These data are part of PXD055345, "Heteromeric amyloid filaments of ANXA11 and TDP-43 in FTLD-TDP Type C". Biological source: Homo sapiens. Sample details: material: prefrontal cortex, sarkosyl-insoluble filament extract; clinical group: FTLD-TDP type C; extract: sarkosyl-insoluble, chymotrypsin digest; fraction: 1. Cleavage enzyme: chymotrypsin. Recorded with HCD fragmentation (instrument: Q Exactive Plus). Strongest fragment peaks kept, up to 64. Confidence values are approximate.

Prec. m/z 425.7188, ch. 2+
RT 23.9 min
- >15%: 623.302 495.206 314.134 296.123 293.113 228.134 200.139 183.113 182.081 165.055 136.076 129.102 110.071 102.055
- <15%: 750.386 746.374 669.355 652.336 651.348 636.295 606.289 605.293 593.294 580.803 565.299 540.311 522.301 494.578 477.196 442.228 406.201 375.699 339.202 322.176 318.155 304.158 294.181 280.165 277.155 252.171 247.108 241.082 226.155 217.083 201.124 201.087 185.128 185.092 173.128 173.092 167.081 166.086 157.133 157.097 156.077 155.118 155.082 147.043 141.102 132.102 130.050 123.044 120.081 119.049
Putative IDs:
* NLKPSEY (confidence 0.99)
Mass error: -0.2 ppm; Explained intensity: 56%; Cleavages seen: 4 of 6; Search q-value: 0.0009; From protein: Choline transporter-like protein 1 (SLC44A1, Q8WWI5); Position in protein: 143-149; Organism: Homo sapiens; Measured neutral mass: 849.423 Da
Peak assignments: immonium E = 102.06; immonium Y = 136.08; internal-PS-28 = 157.10; internal-PS-18 = 167.08; y1 = 182.08; internal-PS = 185.09; a2 = 200.14; internal-SE = 217.08; internal-KP = 226.16; b2 = 228.13; y2-18 = 293.11; internal-PSE-18 = 296.12; internal-PSE = 314.13; b3-17 = 339.20; internal-KPSE = 442.23; y4-18 = 477.20; y4 = 495.21; b5-18 = 522.30; b5 = 540.31; y5-18 = 605.29; y5 = 623.30; b6-18 = 651.35; b6 = 669.36